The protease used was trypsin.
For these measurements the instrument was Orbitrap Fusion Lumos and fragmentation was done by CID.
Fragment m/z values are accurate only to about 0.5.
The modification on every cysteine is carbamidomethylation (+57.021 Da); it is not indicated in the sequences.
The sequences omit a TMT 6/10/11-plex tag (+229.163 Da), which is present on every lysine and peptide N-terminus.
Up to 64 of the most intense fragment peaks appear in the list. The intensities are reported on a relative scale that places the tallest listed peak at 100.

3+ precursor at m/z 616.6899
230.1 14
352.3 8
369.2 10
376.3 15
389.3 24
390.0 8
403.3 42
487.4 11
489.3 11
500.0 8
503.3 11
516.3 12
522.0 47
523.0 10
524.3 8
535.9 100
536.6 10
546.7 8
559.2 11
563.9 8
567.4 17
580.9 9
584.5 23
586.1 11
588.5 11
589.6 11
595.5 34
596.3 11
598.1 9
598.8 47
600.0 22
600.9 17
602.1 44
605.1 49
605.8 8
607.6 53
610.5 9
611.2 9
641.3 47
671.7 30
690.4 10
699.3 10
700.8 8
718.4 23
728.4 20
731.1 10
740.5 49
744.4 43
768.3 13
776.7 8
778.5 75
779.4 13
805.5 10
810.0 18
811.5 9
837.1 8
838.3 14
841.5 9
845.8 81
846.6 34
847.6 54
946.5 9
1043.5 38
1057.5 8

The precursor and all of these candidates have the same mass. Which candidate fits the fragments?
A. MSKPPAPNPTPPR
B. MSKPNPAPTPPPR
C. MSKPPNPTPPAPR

A fits best. Matching the b and y ions to the spectrum gives 18 for A, 12 for B and 10 for C.

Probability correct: 99%
Interpreted peaks:
y3-NH3 352.3
y3 369.2
b3^2 403.3
b6^2 535.9
y5 567.4
b7^2 584.5
b8^2 641.3
b9^2 690.4
y11^2 700.8
b10^2 740.5
y12^2 744.4
y7 778.5
y7 M+1 779.4
b3 805.5
y9 946.5
y10 1043.5